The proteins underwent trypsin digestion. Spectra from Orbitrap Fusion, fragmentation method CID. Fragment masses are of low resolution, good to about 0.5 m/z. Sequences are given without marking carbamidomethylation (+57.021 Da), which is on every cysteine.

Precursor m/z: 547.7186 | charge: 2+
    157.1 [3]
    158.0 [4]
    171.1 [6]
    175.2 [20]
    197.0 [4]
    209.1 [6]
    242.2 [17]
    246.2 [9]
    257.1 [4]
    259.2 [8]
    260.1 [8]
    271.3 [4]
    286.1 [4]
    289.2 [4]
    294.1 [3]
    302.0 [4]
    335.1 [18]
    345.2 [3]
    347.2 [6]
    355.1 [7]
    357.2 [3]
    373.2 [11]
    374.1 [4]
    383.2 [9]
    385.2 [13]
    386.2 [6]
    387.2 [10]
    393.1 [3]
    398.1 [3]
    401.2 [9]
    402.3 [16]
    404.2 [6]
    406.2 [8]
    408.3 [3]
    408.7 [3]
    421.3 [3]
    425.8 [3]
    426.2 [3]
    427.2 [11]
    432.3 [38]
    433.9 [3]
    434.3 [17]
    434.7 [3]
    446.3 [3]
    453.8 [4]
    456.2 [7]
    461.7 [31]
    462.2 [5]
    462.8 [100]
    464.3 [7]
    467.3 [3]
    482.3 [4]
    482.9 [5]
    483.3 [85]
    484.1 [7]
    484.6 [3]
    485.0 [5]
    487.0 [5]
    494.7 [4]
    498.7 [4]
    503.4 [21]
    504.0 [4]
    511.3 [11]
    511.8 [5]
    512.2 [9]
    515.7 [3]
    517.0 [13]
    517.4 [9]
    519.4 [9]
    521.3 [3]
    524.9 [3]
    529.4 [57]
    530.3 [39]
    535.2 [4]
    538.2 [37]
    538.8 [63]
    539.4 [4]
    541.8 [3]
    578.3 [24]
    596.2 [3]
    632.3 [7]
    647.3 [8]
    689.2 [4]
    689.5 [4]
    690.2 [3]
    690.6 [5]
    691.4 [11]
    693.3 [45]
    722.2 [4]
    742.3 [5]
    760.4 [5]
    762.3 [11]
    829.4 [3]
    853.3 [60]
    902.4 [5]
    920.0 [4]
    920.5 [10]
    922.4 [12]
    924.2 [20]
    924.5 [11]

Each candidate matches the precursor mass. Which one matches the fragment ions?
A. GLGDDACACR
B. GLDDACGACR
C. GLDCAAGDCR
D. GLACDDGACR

D; GLACDDGACR. Matches among the b and y ions: 12 for A, 14 for B, 13 for C and 20 for D.

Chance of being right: 99%
Fragment assignments: y1 (175.2), y2 (335.1), y3 (406.2), y5 (578.3), y6 (693.3), y7 (853.3), y7(2+) (427.2), y8 (924.2), y8(2+) (462.8), y9(2+) (519.4), b2 (171.1), b3 (242.2), b4 (402.3), b6 (632.3), b8 (760.4), b9 (920.5), y1-18 (157.1), b4-17 (385.2), b8-18 (742.3), b9-18 (902.4), p-18(2+) (538.8)